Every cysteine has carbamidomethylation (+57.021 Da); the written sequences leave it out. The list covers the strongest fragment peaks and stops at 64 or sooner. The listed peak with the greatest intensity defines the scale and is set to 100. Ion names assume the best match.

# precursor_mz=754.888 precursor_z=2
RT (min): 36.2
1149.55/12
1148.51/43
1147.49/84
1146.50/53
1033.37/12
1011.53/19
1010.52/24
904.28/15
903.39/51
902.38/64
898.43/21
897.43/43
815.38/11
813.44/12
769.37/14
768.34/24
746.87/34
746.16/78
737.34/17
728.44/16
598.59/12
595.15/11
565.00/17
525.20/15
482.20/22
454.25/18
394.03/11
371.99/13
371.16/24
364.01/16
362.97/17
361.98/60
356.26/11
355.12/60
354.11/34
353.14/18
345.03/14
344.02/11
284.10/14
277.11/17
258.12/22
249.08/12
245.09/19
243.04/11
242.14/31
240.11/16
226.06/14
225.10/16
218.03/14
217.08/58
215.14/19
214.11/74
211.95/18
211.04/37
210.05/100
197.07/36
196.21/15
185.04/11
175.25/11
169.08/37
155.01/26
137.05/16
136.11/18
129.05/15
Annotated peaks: 155.01 y_1 +K(+8) | 284.10 y_2 +E | 355.12 y_3 +A | 454.25 y_4 +V | 525.20 y_5 +A | 768.34 y_7 +NE | 897.43 y_8 +E | 1010.52 y_9 +L | 242.14 b_2 +QI | 371.16 b_3 +E | 225.10 b_2-NH3 | 353.14 b_3-H2O | 354.11 b_3-NH3 | 482.20 b_4-NH3 | 214.11 a_2 | 746.16 prec-H2O 2+ | 746.87 prec-NH3 2+ | 356.26 y_3 isotope | 769.37 y_7 isotope | 898.43 y_8 isotope | 1011.53 y_9 isotope
First choice: QIEQLENEAVAEK(+8)
Estimated confidence: 0.99
Monoisotopic mass: 1507.7610 Da; Intensity explained: 36%; Backbone bonds with an ion: 10 of 12; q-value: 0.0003; Stretches of unproven order: Q1-I2, N7-E8

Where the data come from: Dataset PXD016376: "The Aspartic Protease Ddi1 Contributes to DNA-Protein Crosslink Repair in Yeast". The sample was obtained from Saccharomyces cerevisiae. The study asks whether the conserved aspartic protease Ddi1 helps repair DNA-protein crosslinks in budding yeast. Chromatin from yeast lacking WSS1 and DDI1, complemented with either wild-type DDI1 or the protease-dead ddi1-D220A and treated with hydroxyurea, was compared by SILAC proteomics. Recorded for this sample: material: chromatin fraction. Digestion of the proteins employed trypsin. MS instrument: Orbitrap Fusion | fragmentation: HCD. The fragment scans are low resolution (about ±0.5 m/z).